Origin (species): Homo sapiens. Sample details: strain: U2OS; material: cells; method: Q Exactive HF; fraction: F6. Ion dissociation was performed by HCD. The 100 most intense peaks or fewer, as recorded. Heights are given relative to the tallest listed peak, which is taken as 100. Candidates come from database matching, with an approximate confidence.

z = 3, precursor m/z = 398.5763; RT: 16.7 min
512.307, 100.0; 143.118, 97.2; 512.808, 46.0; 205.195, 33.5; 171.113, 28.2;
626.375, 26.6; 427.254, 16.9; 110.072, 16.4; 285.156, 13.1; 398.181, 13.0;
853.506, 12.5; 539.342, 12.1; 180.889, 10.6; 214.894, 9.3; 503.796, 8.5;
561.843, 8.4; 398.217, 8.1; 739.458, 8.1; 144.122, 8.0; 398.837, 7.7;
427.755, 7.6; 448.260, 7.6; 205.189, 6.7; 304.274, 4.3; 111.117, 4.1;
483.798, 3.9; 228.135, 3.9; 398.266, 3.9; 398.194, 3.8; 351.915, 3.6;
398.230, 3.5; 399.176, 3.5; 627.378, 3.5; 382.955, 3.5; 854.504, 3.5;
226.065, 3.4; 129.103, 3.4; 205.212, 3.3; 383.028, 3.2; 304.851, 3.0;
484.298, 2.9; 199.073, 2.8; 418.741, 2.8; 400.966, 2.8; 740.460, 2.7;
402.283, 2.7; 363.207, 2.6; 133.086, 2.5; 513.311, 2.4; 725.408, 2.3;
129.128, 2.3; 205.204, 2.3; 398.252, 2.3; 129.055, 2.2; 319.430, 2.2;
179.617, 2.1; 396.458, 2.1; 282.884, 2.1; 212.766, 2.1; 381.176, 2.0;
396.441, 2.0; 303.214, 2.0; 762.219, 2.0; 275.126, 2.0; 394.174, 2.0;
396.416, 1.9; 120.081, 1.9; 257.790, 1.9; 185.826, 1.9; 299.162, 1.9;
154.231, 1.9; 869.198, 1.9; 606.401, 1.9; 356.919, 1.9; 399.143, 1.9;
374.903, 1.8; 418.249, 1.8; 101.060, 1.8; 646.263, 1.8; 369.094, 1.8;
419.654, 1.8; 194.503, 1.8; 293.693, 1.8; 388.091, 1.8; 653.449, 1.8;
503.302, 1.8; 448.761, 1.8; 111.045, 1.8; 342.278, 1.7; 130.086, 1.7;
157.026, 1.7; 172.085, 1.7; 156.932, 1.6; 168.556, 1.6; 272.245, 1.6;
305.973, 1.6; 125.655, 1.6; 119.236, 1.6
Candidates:
1. AVGLNLSHVRK, probability 99%
PTMs: none | Chemical formula: C52H92N18O14 | Monoisotopic mass: 1192.7040 Da | Intensity explained: 66% | Cleavages seen: 9 of 10 | Species: Homo sapiens | Measured neutral mass: 1192.707 Da
Fragment assignments:
512.307 y9 2+
143.118 a2
512.808 y9 2+ isotope
171.113 b2
626.375 y5
427.254 y7 2+
110.072 imm. H
285.156 GLN internal
853.506 y7
539.342 y4
503.796 y9-NH3 2+
561.843 y10 2+
739.458 y6
144.122 a2 isotope
427.755 y7 2+ isotope
483.798 y8 2+
228.135 b3
627.378 y5 isotope
854.504 y7 isotope
129.103 y1-H2O
484.298 y8 2+ isotope
418.741 y7-NH3 2+
740.460 y6 isotope
402.283 y3
513.311 y9 2+ 2nd isotope
303.214 y2
418.249 y7-H2O 2+
503.302 y9-H2O 2+
130.086 y1-NH3